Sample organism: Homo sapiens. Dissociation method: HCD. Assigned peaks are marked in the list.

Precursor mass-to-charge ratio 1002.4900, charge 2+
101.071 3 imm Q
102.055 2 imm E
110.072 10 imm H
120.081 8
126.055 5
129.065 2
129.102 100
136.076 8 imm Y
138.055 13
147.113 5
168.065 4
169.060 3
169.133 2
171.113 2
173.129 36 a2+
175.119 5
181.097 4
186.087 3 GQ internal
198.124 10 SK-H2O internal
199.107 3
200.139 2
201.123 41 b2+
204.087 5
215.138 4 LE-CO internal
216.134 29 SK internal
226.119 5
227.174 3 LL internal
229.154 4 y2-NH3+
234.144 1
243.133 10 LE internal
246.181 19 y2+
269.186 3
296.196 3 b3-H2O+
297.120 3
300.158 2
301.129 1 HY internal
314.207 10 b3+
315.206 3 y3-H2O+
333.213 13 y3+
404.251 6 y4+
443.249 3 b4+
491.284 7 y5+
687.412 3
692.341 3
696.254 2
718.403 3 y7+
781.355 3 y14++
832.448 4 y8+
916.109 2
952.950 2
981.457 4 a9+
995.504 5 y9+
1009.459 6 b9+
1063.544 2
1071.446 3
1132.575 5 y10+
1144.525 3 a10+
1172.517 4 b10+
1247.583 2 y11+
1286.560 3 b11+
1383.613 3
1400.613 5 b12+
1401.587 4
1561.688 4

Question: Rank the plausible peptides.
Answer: SLLEGQEDHYNNLSASKV - 99%

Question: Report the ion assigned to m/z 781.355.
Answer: The ion at m/z 781.355 is y14++, corresponding to the last 14 residues (GQEDHYNNLSASKV), charge 2+.